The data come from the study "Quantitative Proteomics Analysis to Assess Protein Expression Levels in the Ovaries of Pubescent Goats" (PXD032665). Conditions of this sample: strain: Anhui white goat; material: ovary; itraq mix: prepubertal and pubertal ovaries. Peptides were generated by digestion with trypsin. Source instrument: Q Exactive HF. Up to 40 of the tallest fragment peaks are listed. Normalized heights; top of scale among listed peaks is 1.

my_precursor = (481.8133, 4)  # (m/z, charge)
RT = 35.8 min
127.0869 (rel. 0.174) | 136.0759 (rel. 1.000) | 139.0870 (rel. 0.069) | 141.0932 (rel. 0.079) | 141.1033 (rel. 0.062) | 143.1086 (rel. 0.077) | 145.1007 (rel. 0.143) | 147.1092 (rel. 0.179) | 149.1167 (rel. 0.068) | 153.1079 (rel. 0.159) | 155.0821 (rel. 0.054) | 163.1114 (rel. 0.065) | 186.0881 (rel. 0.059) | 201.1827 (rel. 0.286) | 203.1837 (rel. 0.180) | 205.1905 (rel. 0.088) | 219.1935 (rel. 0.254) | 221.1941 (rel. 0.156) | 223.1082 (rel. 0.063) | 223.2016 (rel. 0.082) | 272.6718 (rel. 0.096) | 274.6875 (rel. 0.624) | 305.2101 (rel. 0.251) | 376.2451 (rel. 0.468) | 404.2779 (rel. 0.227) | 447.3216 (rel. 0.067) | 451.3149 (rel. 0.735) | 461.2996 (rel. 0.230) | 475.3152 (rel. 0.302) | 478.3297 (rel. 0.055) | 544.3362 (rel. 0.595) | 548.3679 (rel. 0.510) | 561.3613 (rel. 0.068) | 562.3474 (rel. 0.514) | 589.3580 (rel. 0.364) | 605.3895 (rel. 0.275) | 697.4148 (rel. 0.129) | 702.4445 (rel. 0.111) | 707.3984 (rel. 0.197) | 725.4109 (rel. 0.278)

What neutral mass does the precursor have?
It comes to 1923.224 Da, via (m/z − 1.00728) × 4.

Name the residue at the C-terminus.
K, lysine.

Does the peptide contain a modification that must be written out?
Yes. On the peptide: an iTRAQ 8-plex tag on the N-terminus, an iTRAQ 8-plex tag on K6 and an iTRAQ 8-plex tag on K9.

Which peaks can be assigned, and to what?
451.3149 [y1 +K[+304.2054]], 548.3679 [y2 +P], 274.6875 [y2 2+], 404.2779 [b1 +[+304.2054]-V], 461.2996 [b2 +G], 589.3580 [b3 +Q], 702.4445 [b4 +I], 561.3613 [a3], 305.2101 [whole tag]

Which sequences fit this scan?
1. [+304.2054]-VGQILK[+304.2054]EPK[+304.2054], probability 0.99

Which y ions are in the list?
y1 and y2.